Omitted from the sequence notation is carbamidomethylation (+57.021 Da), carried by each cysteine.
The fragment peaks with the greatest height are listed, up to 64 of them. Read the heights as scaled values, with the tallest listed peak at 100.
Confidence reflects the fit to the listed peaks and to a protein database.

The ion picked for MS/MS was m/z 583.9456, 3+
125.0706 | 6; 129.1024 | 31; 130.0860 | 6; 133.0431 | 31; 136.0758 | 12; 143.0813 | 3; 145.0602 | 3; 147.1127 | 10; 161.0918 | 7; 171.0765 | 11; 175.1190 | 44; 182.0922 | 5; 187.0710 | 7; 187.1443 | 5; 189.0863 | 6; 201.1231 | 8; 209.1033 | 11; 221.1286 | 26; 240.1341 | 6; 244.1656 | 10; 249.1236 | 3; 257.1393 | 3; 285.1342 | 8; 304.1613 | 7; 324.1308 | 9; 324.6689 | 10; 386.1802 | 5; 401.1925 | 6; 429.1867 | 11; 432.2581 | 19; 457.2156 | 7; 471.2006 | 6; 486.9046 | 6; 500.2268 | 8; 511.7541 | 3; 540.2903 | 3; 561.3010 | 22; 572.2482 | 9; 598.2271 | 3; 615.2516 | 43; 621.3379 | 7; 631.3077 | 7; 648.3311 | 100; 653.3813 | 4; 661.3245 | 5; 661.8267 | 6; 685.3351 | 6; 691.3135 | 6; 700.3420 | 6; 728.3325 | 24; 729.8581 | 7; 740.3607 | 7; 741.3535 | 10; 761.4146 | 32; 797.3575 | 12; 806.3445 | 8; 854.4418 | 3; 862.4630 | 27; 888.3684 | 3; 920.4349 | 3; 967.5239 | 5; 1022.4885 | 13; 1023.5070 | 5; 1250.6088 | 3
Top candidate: (carb)-TFHADICTLSEKER
Estimated confidence: very high, 99%
Formula: C73H116N22O26S
Calculated monoisotopic mass: 1748.8152 Da
Mass error: -0.1 ppm
Backbone bonds with an ion: 13 of 13
From protein: Albumin (ALB, P02768)
Location: 532-545
Taxon: Homo sapiens
Observed mass: 1748.815 Da
Residues the ladder does not order: none
Annotated peaks: 175.1190 is y1 | 304.1613 is y2 | 432.2581 is y3 | 561.3010 is y4 | 648.3311 is y5 | 324.6689 is y5++ | 761.4146 is y6 | 862.4630 is y7 | 1022.4885 is y8 | 511.7541 is y8++ | 1250.6088 is y10 | 661.3245 is y11++ | 729.8581 is y12++ | 486.9046 is y12+++ | 145.0602 is b1 | 429.1867 is b3 | 500.2268 is b4 | 615.2516 is b5 | 728.3325 is b6 | 888.3684 is b7 | 631.3077 is y5-NH3 | 401.1925 is a3 | 700.3420 is a6 | 187.0710 is AD internal | 201.1231 is LS internal | 209.1033 is HA internal | 257.1393 is FH-CO internal | 285.1342 is FH internal | 324.1308 is HAD internal | 471.2006 is FHAD internal | 133.0431 is immonium C(cam) | 661.8267 is y11++ iso1

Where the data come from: Sample origin: Homo sapiens. Sample details: material: lung tissue; clinical group: lung squamous cell carcinoma tumor; method: label-free LC-MS/MS, Q Exactive, basic reversed-phase fractionation; fraction: bRPLC fraction 10. Precursors were fragmented using HCD.